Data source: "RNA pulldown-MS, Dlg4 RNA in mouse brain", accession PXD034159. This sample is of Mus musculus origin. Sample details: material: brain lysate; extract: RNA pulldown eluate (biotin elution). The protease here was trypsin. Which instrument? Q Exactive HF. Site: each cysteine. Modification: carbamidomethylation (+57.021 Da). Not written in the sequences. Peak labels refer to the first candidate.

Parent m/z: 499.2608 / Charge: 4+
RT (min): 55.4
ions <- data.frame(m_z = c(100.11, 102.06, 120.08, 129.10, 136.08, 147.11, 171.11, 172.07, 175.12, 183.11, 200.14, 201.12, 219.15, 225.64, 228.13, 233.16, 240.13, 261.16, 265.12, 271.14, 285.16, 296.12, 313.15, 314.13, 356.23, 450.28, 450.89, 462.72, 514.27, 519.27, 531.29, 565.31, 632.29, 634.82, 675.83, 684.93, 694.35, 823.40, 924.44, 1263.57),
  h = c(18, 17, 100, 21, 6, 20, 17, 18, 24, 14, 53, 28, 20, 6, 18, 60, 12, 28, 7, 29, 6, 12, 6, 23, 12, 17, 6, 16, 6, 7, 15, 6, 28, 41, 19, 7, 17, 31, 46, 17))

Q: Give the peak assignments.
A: 120.08 imm F | 233.16 a2 | 200.14 int. NL-CO | 924.44 y7 | 823.40 y6 | 271.14 int. VGN | 261.16 b2 | 175.12 y1 | 314.13 int. PTD | 675.83 y11^2 | 172.07 int. GN | 228.13 int. NL | 450.28 y3 | 102.06 imm E | 694.35 y5 | 462.72 y7^2 | 531.29 b5 | 296.12 int. PTD-H2O | 519.27 y8^2 | 225.64 y3^2 | 565.31 y4 | 514.27 b5-NH3 | 450.89 y11^3 | 285.16 int. GNL

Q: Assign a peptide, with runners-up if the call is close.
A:
1. LFVGNLPTDITEEDFKR 99%

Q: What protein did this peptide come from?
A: Paraspeckle component 1 (Pspc1, Q8R326), residues 83 to 99.

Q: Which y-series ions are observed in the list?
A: y1, y3, y4, y5, y6, y7, y8 and y11.

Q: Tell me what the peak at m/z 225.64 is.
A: m/z 225.64 is y3^2: the last 3 residues (FKR), charge 2+.